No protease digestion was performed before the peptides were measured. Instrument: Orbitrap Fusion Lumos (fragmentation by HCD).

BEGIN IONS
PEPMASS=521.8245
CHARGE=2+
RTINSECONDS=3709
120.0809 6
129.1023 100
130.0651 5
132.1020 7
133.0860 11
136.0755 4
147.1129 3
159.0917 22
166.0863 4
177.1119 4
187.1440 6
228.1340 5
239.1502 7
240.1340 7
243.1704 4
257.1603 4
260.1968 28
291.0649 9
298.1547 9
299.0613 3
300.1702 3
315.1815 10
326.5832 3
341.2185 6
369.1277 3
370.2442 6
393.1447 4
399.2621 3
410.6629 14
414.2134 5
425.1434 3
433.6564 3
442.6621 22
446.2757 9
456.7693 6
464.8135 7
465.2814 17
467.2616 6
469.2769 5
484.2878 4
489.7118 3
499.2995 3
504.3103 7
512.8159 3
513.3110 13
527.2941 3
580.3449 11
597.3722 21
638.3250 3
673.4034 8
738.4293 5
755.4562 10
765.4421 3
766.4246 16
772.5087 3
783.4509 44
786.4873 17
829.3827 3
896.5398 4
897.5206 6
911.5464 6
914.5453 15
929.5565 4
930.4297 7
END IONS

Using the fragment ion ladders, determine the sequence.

From precursor m/z 521.8245 and charge 2+, the neutral mass comes to 1041.634 Da.

y series, reading in from the C-terminus, initial value water plus a proton (19.018):
y1 132.1020: +113.0842 = L/I
y2 260.1968: +128.0948 = K
y3 446.2757: +186.0789 = W
y5 673.4034: +227.1277 = perhaps A + R, or L/I + N, or Q + V (order unknown)
y6 786.4873: +113.0839 = L/I
y7 914.5453: +128.0580 = Q
Remaining mass between the last y ion and MH+: 128.10 = K

Start at 1.007 (a proton) and follow the b series from the N-terminus:
b2 257.1603: +256.1530 = perhaps K + Q (order unknown)
b3 370.2442: +113.0839 = L/I
b4 484.2878: +114.0436 = N
b5 597.3722: +113.0844 = L/I
b6 783.4509: +186.0787 = W
b7 911.5464: +128.0955 = K
Taking water and the last b ion from MH+ leaves 113.08 = L/I

Assigned peptide KQINLWKI, theoretical mass 1041.634 Da. The ladders do not distinguish L from I.

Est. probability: 99%
Peaks accounted for:
y1	132.1020
immonium W	159.0917
internal-IN	228.1340
b2-H2O	239.1502
b2-NH3	240.1340
y2-NH3	243.1704
b2	257.1603
y2	260.1968
internal-LW	300.1702
internal-WK	315.1815
internal-INL	341.2185
b3	370.2442
internal-NLW	414.2134
y3	446.2757
b4-NH3	467.2616
internal-QINL	469.2769
b4	484.2878
p-H2O++	512.8159
p-NH3++	513.3110
internal-INLW	527.2941
b5-NH3	580.3449
b5	597.3722
y5	673.4034
a6	755.4562
b6-H2O	765.4421
b6-NH3	766.4246
b6	783.4509
y6	786.4873
y7-NH3	897.5206
b7	911.5464
y7	914.5453